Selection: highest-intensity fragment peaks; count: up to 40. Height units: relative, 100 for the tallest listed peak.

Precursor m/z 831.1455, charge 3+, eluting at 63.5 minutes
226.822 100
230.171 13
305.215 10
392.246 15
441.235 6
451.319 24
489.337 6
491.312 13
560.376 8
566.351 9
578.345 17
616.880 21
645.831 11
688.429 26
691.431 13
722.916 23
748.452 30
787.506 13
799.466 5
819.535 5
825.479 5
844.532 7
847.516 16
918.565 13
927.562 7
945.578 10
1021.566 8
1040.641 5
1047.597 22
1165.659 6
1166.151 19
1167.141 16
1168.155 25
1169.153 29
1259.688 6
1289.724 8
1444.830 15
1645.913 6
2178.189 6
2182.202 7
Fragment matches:
| m/z | ion |
|---|---|
| 451.319 | y1 |
| 566.351 | y2 |
| 616.880 | y5^2 |
| 1444.830 | y7 |
| 722.916 | y7^2 |
| 392.246 | b1 |
| 491.312 | b2 |
| 578.345 | b3 |
| 691.431 | b4 |
| 748.452 | b5 |
| 847.516 | b6 |
| 918.565 | b7 |
| 1047.597 | b8 |
| 1259.688 | b10 |
| 825.479 | precursor-NH3^3 |
| 305.215 | intact tag |
Candidate sequences: {"(+304.21)-SVSLGVAQ(+0.98)PDAYK(+304.21)DK(+304.21)": 0.99}
Mods: a TMTpro tag on the N-terminus, deamidation on Q8, a TMTpro tag on K13 and a TMTpro tag on K15; Calculated monoisotopic mass: 2490.4151 Da; Cleavages seen: 11 of 14; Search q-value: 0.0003; Precursor neutral mass: 2490.415 Da; Order not shown by the fragments: P9-D10, A11-K13

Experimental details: The peptides result from digestion with trypsin. These spectra were measured on Orbitrap Fusion Lumos.